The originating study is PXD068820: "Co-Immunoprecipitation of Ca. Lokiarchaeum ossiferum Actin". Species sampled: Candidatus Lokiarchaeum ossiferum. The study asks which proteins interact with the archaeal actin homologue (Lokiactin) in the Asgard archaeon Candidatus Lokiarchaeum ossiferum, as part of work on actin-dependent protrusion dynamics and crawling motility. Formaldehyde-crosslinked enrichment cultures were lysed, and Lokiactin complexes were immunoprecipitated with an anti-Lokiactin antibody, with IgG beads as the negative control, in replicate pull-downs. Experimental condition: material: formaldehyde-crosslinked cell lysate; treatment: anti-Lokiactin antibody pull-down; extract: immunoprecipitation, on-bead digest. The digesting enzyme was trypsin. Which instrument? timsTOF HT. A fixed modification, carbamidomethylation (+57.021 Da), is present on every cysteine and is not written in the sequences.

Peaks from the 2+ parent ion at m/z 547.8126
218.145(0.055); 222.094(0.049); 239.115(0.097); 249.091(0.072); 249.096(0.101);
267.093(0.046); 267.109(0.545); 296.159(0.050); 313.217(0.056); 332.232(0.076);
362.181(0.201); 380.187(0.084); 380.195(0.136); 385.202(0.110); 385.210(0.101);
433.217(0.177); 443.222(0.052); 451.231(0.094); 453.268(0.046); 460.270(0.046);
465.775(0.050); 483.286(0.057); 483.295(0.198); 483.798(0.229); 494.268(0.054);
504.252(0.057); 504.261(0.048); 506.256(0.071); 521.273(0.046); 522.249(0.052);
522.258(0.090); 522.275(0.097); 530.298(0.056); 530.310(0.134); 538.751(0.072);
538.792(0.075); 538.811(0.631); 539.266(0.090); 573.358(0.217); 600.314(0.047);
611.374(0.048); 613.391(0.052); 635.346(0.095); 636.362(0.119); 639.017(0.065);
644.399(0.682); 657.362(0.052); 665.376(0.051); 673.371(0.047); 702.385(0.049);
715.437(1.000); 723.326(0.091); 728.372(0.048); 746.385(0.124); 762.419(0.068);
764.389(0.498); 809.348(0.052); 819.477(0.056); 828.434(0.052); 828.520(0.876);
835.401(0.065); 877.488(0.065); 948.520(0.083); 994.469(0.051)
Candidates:
1. EHLAALEIAK, 99%
Calculated mass: 1093.6132 Da; Error: -2.3 ppm; Share of listed intensity explained: 71%; Bond coverage: 9 of 9; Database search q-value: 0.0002; From protein: protein-synthesizing GTPase (NEF87_003956, A0ABY6HYL8); Residues: 192-201; Protein's organism: Candidatus Lokiarchaeum
Fragment ions:
239.115: a2
249.096: b2-H2O
267.109: b2
362.181: b3-H2O
380.195: b3
385.210: int. AALE
433.217: b4-H2O
451.231: b4
460.270: y4
483.295: y9 2+
483.798: y9 2+ 13C
504.261: b5-H2O
522.275: b5
538.811: prec-H2O 2+
573.358: y5
635.346: b6
644.399: y6
715.437: y7
746.385: b7-H2O
764.389: b7
828.520: y8
877.488: b8
948.520: b9